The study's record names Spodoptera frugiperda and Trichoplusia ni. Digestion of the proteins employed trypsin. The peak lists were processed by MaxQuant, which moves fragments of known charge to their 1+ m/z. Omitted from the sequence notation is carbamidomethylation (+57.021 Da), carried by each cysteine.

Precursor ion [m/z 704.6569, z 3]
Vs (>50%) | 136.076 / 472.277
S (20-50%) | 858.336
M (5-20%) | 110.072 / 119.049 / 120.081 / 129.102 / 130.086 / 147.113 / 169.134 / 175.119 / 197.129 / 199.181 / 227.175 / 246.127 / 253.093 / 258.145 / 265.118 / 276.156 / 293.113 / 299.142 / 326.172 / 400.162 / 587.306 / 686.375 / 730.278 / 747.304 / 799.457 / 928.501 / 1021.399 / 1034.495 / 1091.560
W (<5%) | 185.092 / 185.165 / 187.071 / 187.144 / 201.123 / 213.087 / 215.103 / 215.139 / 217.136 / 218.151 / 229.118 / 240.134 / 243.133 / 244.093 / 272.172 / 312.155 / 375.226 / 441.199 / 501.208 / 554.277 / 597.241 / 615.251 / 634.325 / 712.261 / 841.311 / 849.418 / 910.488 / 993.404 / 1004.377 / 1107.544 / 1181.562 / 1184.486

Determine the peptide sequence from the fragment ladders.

Taking the precursor at m/z 704.6569 with its charge of 3+, we get a neutral mass of 2110.949 Da.

Reading the y ions from the C-terminus, with water plus a proton (19.018) as the start:
y1 147.113: +128.095 = K
y2 276.156: +129.043 = E
y3 375.226: +99.070 = V
y4 472.277: +97.051 = P
y5 587.306: +115.029 = D
y6 686.375: +99.069 = V
y7 799.457: +113.082 = L/I
y8 928.501: +129.044 = E
y9 1091.560: +163.059 = Y
End of the y ladder to MH+: 1020.40 = residues left unassigned

The b ladder begins at 1.007 (a proton) and is read from the N-terminus:
b2 253.093: +252.086 = a gap that fits D + H (order open)
b3 400.162: +147.069 = F
b4 501.208: +101.046 = T
b5 615.251: +114.043 = N
b6 730.278: +115.027 = D
b7 858.336: +128.058 = Q
b8 1021.399: +163.063 = Y

Partial sequence: [252.086 Da]FTNDQYYELVDPVEK. L is written for L/I.

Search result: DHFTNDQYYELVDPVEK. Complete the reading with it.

DH accounts for the 252.086 gap (calc. 252.086).
Total: 2110.948 Da calculated, 2110.949 Da from the precursor.

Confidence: 99%
Identified fragments:
y1 147.11
y2 276.16
y3 375.23
y4 472.28
y5 587.31
y6 686.38
y7 799.46
y8 928.50
y9 1091.56
b2 253.09
b3 400.16
b4 501.21
b5 615.25
b6 730.28
b7 858.34
b8 1021.40
y1-H2O 129.10
y1-NH3 130.09
y2-H2O 258.15
y8-H2O 910.49
b5-H2O 597.24
b6-H2O 712.26
b7-NH3 841.31
b8-NH3 1004.38
a8 993.40
internal PV-CO 169.13
internal DP-CO 185.09
internal PV 197.13
internal VE-CO 201.12
internal DP 213.09
internal VD 215.10
internal EL-CO 215.14
internal VE 229.12
internal EL 243.13
internal DQ 244.09
internal YE-CO 265.12
internal YE 293.11
internal VDP 312.16
internal PVE 326.17
internal DPVE 441.20
imm(H) 110.07
imm(F) 120.08
imm(Y) 136.08